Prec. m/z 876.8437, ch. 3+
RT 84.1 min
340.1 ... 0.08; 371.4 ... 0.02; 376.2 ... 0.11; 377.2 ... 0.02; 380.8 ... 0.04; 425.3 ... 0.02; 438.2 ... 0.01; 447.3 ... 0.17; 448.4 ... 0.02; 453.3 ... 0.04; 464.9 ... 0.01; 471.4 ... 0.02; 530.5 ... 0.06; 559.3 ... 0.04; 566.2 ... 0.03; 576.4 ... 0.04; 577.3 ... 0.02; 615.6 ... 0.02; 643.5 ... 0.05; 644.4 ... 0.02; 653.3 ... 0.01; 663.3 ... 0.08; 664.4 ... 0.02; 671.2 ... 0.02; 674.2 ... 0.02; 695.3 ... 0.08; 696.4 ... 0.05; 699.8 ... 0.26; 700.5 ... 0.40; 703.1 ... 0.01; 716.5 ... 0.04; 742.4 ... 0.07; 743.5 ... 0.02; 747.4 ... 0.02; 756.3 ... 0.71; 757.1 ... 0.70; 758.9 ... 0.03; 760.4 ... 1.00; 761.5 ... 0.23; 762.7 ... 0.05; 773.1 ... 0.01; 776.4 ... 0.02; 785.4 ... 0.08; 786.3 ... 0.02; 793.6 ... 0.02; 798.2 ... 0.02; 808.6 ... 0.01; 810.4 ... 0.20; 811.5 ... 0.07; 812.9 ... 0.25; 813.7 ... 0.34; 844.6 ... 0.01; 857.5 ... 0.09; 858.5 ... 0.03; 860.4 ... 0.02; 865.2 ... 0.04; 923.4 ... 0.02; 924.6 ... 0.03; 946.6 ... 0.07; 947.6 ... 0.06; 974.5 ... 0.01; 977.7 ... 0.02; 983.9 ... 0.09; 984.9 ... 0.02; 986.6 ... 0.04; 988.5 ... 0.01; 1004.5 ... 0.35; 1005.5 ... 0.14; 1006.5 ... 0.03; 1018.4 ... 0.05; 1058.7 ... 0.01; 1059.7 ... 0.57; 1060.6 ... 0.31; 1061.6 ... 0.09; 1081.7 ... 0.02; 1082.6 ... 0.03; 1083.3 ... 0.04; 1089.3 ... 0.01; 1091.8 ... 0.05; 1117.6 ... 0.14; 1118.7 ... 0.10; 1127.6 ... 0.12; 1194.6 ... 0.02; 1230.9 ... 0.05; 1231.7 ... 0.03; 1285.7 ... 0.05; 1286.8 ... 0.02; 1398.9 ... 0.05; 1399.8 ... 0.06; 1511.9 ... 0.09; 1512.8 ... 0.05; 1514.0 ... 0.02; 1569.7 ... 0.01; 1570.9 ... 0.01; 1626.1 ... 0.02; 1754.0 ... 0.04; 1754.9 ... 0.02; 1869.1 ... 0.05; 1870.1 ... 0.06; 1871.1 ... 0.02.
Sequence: (tmt)-LLFITEIPELILEDPSEAK(tmt)
Reliability: confident, 99%
Elemental formula: C117[13C]8H204N22[15N]2O36 | Monoisotopic mass: 2627.5079 Da | Mass error: +0.5 ppm | Share of listed intensity explained: 62% | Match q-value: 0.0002 | Protein match: Nonsense-mediated mRNA decay factor SMG7 (SMG7, Q92540) | Residues: 483-501 | Species: Homo sapiens | Measured neutral mass: 2627.509 Da
Matched peaks:
mz,ion
376.2,y1
377.2,y1 iso1
380.8,y5²⁺
447.3,y2
448.4,y2 iso1
576.4,y3
577.3,y3 iso1
643.5,b9²⁺
699.8,b10²⁺
716.5,b4
742.4,y5-H2O
756.3,b11²⁺
760.4,y5
761.5,y5 iso1
785.4,y12²⁺
812.9,b12²⁺
857.5,y6-H2O
858.5,y6-H2O iso1
946.6,b6
983.9,b15²⁺
1004.5,y7
1005.5,y7 iso1
1059.7,b7
1060.6,b7 iso1
1082.6,b17-H2O²⁺
1091.8,b17²⁺
1117.6,y8
1118.7,y8 iso1
1127.6,b18²⁺
1285.7,b9
1286.8,b9 iso1
1398.9,b10
1511.9,b11
1512.8,b11 iso1
1754.0,b13
1754.9,b13 iso1
1869.1,b14
1870.1,b14 iso1

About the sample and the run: Organism: Homo sapiens. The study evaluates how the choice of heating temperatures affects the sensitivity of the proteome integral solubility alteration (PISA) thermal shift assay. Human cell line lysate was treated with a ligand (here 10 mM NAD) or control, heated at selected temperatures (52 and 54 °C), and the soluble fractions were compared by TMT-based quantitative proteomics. Sample conditions: material: cell line lysate. The proteins underwent trypsin digestion. Acquisition: CID on Orbitrap Fusion. Fragment m/z values are accurate only to about 0.5.